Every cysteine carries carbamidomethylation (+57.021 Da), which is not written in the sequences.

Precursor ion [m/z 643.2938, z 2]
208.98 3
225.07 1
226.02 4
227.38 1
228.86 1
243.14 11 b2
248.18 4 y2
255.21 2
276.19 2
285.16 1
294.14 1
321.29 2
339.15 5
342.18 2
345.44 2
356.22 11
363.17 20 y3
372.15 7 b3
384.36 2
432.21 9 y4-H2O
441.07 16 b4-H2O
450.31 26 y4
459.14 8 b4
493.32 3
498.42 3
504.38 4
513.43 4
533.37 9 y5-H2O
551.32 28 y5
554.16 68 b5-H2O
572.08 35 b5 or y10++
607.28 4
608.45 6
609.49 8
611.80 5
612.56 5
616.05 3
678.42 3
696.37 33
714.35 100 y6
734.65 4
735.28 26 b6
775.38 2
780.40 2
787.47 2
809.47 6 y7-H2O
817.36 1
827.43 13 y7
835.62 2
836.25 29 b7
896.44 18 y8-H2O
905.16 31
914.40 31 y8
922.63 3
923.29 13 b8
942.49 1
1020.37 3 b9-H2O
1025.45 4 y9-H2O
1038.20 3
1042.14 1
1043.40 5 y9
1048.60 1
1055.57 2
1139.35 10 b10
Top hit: [+27.9949]-DVESIYTSDTK
Estimated confidence: 90%
Other contenders: n/a
Calculated monoisotopic mass: 1284.5721 Da
Mass error: +0.7 ppm
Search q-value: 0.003
Protein match: Methyl-accepting chemotaxis protein McpA (mcpA, P39214)
Location: 107-117
Order not shown by the fragments: D1-V2

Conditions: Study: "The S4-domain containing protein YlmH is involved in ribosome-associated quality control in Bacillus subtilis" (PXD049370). The sample was prepared from Bacillus subtilis subsp. subtilis str. 168. Conditions of this sample: strain: 168; material: cells; medium: LB; extract: anti-FLAG affinity pull-down, in-gel tryptic digest. Proteolysis was carried out with trypsin. Acquisition was done on Q Exactive Plus. Fragment m/z values are accurate only to about 0.5.